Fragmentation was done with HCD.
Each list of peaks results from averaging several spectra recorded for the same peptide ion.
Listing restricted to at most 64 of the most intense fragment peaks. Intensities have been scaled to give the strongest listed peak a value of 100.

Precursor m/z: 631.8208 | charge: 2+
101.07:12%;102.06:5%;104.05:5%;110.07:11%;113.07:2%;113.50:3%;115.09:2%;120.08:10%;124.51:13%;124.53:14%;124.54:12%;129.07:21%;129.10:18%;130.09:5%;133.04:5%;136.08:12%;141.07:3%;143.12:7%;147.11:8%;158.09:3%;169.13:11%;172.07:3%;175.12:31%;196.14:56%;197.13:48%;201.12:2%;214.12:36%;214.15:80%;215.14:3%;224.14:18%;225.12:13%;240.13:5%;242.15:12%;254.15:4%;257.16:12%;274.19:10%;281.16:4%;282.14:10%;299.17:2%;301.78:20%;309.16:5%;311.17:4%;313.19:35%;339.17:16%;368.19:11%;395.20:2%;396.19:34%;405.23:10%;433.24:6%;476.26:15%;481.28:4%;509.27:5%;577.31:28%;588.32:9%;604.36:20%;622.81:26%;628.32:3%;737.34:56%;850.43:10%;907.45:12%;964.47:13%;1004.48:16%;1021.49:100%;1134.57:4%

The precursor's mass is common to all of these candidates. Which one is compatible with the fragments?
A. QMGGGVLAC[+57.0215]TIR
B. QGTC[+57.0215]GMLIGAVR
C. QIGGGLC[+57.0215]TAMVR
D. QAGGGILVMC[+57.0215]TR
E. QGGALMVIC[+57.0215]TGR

QIGGGLC[+57.0215]TAMVR, labeled C. b and y ions that find a matching peak: 2 for A, 3 for B, 13 for C, 2 for D and 2 for E.

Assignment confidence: 99%
Fragment assignments: 1021.49 is y(10)+ | 214.15 is a(2)+ | 737.34 is y(6)+ | 396.19 is b(5)-NH3+ | 175.12 is y(1)+ | 577.31 is y(5)+ | 622.81 is p-H2O++ | 224.14 is b(2)-H2O+ | 339.17 is b(4)-NH3+ | 476.26 is y(4)+ | 225.12 is b(2)-NH3+ | 964.47 is y(9)+ | 257.16 is y(2)-NH3+ | 242.15 is b(2)+ | 907.45 is y(8)+ | 101.07 is a(1)+ | 405.23 is y(3)+ | 282.14 is b(3)-NH3+ | 850.43 is y(7)+ | 274.19 is y(2)+ | 509.27 is b(6)-NH3+ | 104.05 is imm M | 133.04 is imm C(cam) | 281.16 is b(3)-H2O+ | 1134.57 is y(11)+ | 172.07 is int. GGG | 158.09 is y(1)-NH3+ | 299.17 is b(3)+ | 395.20 is b(5)-H2O+